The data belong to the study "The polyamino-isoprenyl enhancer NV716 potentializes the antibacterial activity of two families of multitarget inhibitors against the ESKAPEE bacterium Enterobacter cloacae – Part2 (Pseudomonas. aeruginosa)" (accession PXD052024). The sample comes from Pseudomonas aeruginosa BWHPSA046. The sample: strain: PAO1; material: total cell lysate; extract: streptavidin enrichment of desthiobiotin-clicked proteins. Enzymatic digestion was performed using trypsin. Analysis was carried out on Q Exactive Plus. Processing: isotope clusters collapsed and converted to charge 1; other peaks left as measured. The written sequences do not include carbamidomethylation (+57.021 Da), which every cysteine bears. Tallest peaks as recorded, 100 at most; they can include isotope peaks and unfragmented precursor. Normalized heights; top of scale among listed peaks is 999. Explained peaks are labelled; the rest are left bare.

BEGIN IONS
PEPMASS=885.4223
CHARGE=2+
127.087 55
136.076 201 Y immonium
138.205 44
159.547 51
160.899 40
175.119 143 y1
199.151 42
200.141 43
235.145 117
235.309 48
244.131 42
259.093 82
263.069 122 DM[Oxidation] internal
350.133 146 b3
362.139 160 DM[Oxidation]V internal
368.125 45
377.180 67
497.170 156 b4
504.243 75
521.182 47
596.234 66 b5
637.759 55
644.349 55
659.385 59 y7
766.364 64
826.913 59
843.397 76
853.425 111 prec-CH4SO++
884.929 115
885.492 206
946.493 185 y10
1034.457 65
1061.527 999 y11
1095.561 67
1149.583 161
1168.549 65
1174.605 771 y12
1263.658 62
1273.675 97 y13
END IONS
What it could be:
1. AYDM[Oxidation]VLN[Deamidated]GTELGGGSIR, 90%
Modifications: oxidation on M4 and deamidation on N7 | Monoisotopic mass: 1768.8302 Da | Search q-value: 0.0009 | Neutral mass: 1768.830 Da | Order taken from the database: A1-D3, G8-E10, L11-I16